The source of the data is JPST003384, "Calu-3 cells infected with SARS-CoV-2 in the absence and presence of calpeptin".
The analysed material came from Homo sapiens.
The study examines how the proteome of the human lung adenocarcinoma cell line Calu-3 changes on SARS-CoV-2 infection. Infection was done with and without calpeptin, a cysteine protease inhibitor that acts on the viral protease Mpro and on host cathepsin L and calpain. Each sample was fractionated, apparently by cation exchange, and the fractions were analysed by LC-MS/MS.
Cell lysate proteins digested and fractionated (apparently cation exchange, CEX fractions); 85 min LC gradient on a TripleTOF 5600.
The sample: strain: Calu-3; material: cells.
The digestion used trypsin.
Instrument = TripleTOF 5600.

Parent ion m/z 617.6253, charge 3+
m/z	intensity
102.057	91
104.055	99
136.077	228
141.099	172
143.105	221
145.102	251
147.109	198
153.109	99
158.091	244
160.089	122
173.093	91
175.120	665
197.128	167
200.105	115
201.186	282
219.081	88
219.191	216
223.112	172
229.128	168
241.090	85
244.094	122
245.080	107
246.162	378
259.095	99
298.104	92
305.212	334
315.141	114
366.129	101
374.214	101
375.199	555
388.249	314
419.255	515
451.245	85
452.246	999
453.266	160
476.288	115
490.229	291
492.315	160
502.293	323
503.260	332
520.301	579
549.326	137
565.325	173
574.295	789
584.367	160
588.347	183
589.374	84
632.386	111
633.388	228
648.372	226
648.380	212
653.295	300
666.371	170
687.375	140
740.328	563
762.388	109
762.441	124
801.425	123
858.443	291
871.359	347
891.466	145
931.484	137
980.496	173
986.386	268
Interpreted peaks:
| m/z | ion |
|---|---|
| 175.120 | y1 +R |
| 375.199 | y3 +EA |
| 490.229 | y4 +D |
| 653.295 | y5 +Y |
| 740.328 | y6 +S |
| 871.359 | y7 +M |
| 986.386 | y8 +D |
| 452.246 | b1 +[+304.2054]-M[+15.9949] |
| 565.325 | b2 +L |
| 666.371 | b3 +T |
| 980.496 | b6 +AQD |
| 158.091 | y1-NH3 |
| 229.128 | y2-NH3 |
| 648.372 | b3-H2O |
| 366.129 | int(SYD) |
| 104.055 | M immonium |
| 136.077 | Y immonium |
| 305.212 | cleaved tag |
Putative IDs:
* [+304.2054]-M[+15.9949]LTAQDMSYDEAR, probability 99%
Chemical formula: C69[13C]7H123N20[15N]O28S2
Precursor mass error: +2.6 ppm
Intensity explained: 40%
Bonds covered: 10 of 12
Protein's organism: Homo sapiens
Neutral mass: 1849.854 Da
Order not shown by the fragments: A4-Q5, E11-A12